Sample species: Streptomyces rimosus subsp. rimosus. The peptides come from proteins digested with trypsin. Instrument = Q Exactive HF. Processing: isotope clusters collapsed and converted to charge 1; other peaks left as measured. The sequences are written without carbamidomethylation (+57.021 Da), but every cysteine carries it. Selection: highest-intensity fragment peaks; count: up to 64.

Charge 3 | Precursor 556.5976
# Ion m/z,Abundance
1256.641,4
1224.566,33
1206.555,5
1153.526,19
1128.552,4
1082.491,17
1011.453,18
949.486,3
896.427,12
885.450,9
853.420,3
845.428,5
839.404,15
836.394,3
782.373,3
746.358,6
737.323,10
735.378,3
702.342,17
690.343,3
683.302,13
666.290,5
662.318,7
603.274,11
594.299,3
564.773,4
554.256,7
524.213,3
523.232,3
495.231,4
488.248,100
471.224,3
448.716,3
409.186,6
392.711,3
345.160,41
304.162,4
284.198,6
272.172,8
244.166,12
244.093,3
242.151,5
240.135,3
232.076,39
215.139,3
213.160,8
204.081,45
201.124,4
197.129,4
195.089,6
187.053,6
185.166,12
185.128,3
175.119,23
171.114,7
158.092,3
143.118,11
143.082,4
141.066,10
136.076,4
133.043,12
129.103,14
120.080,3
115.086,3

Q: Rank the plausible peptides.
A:
* CALVAAADGHVDPSER: 0.99

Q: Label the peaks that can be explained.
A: 488.248 y4 | 204.081 a2 | 345.160 b3 | 232.076 b2 | 1224.566 y12 | 175.119 y1 | 1153.526 y11 | 1011.453 y9 | 1082.491 y10 | 702.342 y6 | 839.404 y7 | 185.166 int. LV-CO | 133.043 a1 | 896.427 y8 | 143.118 int. VA-CO | 603.274 y5 | 213.160 int. LV | 171.114 int. VA | 662.318 y13 2+ | 284.198 int. ALV | 195.089 int. GH | 409.186 int. DGHV | 1206.555 y12-H2O | 242.151 int. VAA | 143.082 int. AA | 304.162 y2 | 115.086 int. AA-CO | 158.092 y1-NH3 | 448.716 y8 2+ | 471.224 y4-NH3 | 185.128 int. AL | 244.093 int. ADG

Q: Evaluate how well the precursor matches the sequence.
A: Referenced to the computed m/z of 556.5984, the error is -1.4 ppm.